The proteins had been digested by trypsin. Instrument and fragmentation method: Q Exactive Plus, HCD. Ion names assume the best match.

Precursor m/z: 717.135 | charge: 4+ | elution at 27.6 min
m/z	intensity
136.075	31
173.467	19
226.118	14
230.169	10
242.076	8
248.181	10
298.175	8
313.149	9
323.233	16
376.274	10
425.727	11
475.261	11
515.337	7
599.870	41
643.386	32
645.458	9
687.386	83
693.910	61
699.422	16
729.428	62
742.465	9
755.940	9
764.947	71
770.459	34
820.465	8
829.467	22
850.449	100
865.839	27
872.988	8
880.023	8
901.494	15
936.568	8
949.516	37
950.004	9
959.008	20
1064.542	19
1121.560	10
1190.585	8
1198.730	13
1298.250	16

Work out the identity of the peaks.
136.08 immonium Y
230.17 tag ion
298.18 internal-SPL
323.23 y(3)^2
376.27 y(1)
515.34 b(3)
599.87 y(8)^2
643.39 y(9)^2
645.46 y(3)
687.39 b(5)
693.91 y(10)^2
729.43 y(11)^2
755.94 y(12)-H2O^2
764.95 y(12)^2
820.47 y(13)-H2O^2
829.47 y(13)^2
850.45 b(6)
872.99 y(14)^2
901.49 y(15)^2
949.52 b(7)
950.00 y(16)-H2O^2
959.01 y(16)^2
1064.54 b(8)
1121.56 b(9)
1190.59 b(10)-H2O
1198.73 y(8)

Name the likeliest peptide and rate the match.
[TMT6plex]-LTAGDYVDGSEAATSPLVEDLRK[TMT6plex] [firm, 99%]

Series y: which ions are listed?
y1, y3, y8, y9, y10, y11, y12, y13, y14, y15 and y16.

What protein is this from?
2-methylcitrate dehydratase-like protein (CTHT_0013170, G0S1D1, Chaetomium thermophilum), residues 435 to 457.

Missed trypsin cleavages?
1 found, after R22.

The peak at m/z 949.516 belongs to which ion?
m/z 949.516 is assigned as b(7), that is, the first 7 residues (LTAGDYV), charge 1+.